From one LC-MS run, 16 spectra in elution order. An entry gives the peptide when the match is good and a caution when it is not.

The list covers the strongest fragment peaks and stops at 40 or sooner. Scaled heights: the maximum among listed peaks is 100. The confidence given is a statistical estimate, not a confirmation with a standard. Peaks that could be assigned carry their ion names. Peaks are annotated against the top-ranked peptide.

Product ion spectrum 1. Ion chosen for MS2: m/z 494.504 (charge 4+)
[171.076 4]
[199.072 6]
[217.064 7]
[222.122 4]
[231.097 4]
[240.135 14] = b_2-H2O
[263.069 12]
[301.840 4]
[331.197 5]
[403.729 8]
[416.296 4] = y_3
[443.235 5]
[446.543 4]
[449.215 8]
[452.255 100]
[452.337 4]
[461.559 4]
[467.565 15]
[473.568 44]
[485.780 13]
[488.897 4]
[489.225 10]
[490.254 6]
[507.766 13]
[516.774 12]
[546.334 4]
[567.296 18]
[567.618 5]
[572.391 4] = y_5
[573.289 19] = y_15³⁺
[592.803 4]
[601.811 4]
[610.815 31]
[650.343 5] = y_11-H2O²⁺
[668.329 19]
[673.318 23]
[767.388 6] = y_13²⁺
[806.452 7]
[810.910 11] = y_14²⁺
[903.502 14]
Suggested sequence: EKPSSEEEEKETGVLRK
Estimated confidence: 90%
Bonds covered: 5 of 16
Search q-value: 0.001
Observed mass: 1973.987 Da

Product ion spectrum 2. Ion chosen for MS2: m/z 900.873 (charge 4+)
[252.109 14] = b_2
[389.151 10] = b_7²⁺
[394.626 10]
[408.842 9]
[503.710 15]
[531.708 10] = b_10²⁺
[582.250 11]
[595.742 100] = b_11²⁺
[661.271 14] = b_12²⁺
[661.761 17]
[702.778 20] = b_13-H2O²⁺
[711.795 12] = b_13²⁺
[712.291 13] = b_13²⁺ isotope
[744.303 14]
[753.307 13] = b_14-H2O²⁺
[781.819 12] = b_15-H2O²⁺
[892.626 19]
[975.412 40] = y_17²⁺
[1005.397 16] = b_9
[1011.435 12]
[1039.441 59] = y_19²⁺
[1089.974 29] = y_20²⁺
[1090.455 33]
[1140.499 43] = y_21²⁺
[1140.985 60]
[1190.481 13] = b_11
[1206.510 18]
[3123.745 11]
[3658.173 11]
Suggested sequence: NHGDHSELDGQMTTGAGDSEATHTENTEC[Carbamidomethyl]NEKK
Estimated confidence: 90%
Bonds covered: 9 of 32
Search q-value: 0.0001
Observed mass: 3599.463 Da

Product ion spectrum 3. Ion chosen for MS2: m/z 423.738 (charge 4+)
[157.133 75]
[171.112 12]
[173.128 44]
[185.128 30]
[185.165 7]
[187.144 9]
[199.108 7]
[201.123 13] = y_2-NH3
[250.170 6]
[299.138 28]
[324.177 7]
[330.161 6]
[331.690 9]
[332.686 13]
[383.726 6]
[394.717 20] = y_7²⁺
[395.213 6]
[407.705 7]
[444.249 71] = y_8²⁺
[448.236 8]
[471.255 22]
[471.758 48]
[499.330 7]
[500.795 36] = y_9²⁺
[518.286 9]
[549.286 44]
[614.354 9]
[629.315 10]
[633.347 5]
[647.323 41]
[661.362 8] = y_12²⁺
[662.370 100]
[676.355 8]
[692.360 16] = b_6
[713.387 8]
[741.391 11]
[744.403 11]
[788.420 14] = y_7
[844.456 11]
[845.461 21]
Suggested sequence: LKETGYIVERPSTAK
Estimated confidence: 90%
Bonds covered: 4 of 14
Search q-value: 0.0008
Observed mass: 1690.923 Da

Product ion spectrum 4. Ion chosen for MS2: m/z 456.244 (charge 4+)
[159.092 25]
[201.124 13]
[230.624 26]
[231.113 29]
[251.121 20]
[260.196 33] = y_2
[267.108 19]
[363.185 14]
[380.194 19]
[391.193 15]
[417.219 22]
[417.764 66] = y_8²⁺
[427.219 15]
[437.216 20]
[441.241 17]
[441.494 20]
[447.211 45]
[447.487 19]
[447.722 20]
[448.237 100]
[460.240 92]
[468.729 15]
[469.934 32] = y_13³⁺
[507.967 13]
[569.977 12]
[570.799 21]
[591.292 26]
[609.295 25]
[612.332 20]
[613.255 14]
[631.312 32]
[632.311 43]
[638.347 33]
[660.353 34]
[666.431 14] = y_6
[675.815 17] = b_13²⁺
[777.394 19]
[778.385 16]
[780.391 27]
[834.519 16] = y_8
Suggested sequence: DGELHVAEHPAGHLVLK
Estimated confidence: 90%
Bonds covered: 5 of 16
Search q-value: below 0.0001
Observed mass: 1820.947 Da

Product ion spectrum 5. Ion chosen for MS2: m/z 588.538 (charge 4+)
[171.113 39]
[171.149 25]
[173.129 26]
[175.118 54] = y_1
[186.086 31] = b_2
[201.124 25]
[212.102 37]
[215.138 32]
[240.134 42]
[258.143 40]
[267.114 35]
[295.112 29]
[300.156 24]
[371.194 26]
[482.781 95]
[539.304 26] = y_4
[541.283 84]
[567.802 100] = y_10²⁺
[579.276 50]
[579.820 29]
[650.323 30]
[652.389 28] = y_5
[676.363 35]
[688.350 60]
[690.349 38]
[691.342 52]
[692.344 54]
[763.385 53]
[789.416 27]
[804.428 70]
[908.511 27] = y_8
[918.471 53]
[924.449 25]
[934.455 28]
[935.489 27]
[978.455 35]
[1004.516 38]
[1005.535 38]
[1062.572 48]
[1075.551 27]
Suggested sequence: NAGEIGEM[Oxidation]KDGVPEGAQLQVHR
Estimated confidence: 90%
Bonds covered: 6 of 21
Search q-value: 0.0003
Observed mass: 2350.123 Da

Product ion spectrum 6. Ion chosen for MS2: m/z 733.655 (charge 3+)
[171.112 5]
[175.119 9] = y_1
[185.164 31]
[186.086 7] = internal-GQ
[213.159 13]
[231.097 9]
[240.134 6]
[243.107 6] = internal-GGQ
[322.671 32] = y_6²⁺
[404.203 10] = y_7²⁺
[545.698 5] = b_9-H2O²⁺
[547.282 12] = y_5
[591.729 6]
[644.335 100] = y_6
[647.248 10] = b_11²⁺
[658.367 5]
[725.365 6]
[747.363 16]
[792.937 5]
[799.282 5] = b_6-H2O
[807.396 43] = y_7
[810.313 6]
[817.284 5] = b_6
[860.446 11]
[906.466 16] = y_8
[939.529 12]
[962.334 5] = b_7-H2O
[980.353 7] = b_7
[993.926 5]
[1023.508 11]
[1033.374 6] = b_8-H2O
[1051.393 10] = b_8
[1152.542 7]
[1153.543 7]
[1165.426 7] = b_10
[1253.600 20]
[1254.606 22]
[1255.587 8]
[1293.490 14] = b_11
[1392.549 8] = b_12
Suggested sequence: ENEC[Carbamidomethyl]HFYAGGQVYPGEVSR
Estimated confidence: 99%
Bonds covered: 9 of 18
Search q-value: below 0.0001
Observed mass: 2197.943 Da
Probable co-eluting peptide: VITEYLNAQESAK (2+), giving 213.159 is b_2, 747.363 is y_7, 860.446 is y_8, 1023.508 is y_9, 1253.600 is y_11

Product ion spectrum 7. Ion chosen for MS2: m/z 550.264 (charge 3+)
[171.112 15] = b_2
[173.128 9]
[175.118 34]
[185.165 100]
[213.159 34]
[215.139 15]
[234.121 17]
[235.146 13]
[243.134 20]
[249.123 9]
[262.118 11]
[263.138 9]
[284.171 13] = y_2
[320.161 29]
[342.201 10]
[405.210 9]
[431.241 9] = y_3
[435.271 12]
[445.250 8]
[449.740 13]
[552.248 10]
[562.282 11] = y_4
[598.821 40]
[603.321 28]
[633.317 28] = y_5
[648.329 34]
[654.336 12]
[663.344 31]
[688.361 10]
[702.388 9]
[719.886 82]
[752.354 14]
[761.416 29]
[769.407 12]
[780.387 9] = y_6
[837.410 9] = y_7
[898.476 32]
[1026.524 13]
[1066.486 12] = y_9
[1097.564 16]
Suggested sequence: LGQNGLDNGFAMFHK
Estimated confidence: 90%
Bonds covered: 8 of 14
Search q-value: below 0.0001
Observed mass: 1647.770 Da

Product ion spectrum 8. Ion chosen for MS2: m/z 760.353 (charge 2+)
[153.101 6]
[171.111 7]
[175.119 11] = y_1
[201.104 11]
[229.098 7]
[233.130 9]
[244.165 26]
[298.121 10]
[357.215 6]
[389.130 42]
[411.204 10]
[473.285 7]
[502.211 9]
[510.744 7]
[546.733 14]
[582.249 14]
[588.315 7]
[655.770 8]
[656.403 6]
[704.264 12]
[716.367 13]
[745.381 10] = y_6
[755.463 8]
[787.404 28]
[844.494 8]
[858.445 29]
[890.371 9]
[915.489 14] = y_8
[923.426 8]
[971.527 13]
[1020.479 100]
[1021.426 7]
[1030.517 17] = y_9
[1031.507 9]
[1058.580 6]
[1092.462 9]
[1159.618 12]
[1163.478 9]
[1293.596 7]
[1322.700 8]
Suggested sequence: ETMQDGLEEALQR
Estimated confidence: 90%
Bonds covered: 4 of 12
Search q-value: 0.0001
Observed mass: 1518.691 Da
Probable co-eluting peptide: ADRDESSPYAAM[Oxidation]LAAQDVAQR (3+), giving 473.285 is y_4, 716.367 is y_6, 787.404 is y_7, 858.445 is y_8, 971.527 is y_9, 1021.426 is b_9, 1092.462 is b_10

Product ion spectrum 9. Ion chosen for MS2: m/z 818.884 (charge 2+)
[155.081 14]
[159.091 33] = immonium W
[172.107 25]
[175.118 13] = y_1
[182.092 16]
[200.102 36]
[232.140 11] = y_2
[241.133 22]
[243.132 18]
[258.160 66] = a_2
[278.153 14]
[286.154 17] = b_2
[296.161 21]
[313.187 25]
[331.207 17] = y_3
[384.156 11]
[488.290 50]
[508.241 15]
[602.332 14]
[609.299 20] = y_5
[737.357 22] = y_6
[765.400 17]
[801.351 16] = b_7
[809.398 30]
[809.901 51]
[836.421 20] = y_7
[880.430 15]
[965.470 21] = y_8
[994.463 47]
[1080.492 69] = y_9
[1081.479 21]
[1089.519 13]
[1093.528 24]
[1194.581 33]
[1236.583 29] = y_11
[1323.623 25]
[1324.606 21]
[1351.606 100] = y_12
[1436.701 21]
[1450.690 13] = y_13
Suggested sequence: WVDGVDEVQYDVGR
Estimated confidence: 99%
Bonds covered: 11 of 13
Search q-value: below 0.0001
Observed mass: 1635.753 Da

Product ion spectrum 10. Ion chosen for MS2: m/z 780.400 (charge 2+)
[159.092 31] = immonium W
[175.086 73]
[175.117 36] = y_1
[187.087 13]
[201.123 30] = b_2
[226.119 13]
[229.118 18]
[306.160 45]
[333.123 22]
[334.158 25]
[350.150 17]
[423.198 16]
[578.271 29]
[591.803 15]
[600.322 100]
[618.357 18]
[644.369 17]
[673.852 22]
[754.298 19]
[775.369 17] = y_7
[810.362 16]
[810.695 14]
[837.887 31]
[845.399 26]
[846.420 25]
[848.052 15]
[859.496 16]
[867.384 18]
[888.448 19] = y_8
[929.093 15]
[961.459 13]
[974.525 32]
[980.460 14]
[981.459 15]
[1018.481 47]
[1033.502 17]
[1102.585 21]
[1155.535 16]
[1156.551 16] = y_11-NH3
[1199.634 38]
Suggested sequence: ISWDGILNAEQTGR
Estimated confidence: 90%
Bonds covered: 4 of 13
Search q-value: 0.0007
Observed mass: 1558.785 Da

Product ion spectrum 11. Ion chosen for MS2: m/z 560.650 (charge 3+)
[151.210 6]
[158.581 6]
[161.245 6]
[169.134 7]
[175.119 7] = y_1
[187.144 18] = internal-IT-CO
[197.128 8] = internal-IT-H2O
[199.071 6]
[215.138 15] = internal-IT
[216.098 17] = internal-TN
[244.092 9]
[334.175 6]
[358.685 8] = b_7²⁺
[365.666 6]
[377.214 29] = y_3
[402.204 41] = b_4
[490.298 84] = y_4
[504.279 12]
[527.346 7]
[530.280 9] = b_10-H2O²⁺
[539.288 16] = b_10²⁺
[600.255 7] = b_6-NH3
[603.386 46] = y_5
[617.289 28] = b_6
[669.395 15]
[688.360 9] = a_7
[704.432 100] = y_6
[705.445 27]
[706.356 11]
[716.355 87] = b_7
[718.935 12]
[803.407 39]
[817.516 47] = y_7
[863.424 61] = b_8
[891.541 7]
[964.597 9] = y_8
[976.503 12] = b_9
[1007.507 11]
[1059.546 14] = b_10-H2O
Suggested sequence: KGTDTNVFITILTTR
Estimated confidence: 99%
Bonds covered: 9 of 14
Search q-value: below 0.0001
Observed mass: 1678.928 Da

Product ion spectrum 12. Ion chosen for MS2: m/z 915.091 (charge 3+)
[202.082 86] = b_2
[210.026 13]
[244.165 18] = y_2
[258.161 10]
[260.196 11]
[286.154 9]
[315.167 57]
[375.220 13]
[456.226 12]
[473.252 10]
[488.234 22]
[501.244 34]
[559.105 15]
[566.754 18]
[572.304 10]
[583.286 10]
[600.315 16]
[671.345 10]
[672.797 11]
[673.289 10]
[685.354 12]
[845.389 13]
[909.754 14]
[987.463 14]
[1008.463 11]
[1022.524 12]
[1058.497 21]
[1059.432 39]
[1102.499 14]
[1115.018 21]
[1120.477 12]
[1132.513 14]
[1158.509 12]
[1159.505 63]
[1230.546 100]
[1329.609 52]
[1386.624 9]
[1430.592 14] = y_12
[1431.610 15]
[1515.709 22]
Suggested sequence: NSNSLLTLDELIDQDDC[Carbamidomethyl]ISHSEPK
Estimated confidence: 60%
Observed mass: 2742.251 Da
Probable co-eluting peptide: SNIWVAGDAAC[Carbamidomethyl]FYDIK (2+), giving 260.196 is y_2, 315.167 is b_3, 501.244 is b_4, 600.315 is b_5, 685.354 is y_5, 845.389 is y_6, 987.463 is y_8, 1159.505 is y_10, 1230.546 is y_11, 1329.609 is y_12

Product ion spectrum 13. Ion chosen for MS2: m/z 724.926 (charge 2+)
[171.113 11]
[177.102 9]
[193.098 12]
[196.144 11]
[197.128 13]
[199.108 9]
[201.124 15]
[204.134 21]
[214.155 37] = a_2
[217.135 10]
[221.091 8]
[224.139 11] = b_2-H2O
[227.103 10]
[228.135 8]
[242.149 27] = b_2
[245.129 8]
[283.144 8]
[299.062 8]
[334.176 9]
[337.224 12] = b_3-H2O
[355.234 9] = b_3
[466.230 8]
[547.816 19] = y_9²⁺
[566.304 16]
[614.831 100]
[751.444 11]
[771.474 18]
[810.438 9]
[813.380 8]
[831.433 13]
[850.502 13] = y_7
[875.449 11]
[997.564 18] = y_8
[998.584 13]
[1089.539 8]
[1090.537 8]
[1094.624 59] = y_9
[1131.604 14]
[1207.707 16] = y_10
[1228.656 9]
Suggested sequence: QILPFVYQTIVK
Estimated confidence: 90%
Bonds covered: 4 of 11
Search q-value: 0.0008
Observed mass: 1447.837 Da

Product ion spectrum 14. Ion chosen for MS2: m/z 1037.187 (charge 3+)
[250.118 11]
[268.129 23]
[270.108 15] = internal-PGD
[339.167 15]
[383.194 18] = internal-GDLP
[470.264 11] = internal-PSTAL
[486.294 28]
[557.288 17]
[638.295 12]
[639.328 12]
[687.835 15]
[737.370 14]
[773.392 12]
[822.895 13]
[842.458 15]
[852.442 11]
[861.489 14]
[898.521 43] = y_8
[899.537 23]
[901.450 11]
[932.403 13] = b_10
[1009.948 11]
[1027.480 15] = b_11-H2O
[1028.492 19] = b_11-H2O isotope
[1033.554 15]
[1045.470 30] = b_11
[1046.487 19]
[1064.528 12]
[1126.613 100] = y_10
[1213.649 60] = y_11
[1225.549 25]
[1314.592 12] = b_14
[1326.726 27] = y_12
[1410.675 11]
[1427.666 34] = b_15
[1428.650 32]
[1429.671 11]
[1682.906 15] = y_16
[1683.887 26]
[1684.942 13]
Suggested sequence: SSIASEGQGDLPGDIPSTALSPMPLAEVELK
Estimated confidence: 90%
Bonds covered: 8 of 30
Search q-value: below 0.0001
Observed mass: 3108.539 Da

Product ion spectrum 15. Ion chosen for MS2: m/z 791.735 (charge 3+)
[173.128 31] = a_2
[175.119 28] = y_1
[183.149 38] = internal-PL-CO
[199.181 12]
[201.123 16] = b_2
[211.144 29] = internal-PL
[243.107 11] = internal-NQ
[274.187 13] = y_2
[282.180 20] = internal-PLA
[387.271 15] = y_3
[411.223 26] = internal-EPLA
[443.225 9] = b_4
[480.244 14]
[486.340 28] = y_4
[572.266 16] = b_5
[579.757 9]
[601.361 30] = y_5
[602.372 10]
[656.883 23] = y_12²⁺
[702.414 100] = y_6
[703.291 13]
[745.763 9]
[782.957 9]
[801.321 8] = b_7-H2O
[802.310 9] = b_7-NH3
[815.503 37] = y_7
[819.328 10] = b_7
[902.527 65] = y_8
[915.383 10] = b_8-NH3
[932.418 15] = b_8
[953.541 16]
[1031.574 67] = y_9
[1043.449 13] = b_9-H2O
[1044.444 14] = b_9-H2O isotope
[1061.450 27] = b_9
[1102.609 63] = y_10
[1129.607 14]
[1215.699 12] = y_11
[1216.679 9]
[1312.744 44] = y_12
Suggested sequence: SINQESC[Carbamidomethyl]IEPLAESITDVLVR
Estimated confidence: 99%
Bonds covered: 17 of 20
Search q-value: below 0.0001
Observed mass: 2372.183 Da

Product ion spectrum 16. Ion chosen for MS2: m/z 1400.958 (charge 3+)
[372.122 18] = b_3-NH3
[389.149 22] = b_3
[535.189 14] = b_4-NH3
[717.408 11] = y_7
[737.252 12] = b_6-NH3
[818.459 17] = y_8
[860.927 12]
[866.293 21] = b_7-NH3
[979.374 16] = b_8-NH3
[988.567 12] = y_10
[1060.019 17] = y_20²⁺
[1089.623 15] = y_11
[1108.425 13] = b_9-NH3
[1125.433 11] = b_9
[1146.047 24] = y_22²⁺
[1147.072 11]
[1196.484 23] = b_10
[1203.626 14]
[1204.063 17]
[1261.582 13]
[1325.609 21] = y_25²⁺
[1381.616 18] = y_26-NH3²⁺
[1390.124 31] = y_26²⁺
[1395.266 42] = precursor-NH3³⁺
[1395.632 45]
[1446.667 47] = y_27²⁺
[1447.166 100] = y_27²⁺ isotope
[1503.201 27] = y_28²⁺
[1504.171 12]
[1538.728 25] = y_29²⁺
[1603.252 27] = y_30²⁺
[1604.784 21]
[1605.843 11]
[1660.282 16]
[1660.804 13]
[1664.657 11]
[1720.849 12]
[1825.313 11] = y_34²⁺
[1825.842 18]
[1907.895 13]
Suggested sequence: QMEYSDELEAIIEEDDGDGGWVDTYHNTGITGLTEAVK
Estimated confidence: 90%
Bonds covered: 14 of 37
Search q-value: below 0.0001
Observed mass: 4199.852 Da

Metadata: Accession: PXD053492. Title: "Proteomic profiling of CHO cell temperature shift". The sample derives from Cricetulus griseus. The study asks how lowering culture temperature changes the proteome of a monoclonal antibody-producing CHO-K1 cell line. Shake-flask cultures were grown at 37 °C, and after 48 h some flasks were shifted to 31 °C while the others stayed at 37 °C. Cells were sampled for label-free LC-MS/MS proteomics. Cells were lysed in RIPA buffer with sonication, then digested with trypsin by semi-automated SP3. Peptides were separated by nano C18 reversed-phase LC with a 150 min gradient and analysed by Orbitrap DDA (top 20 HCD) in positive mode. Experimental condition: strain: CHO-K1 (monoclonal antibody producing); material: cells; medium: SFM-II; treatment: 37 °C (no shift). Protease for the digest: trypsin. The peptide ions were fragmented by HCD; the mass spectrometer was Orbitrap Eclipse.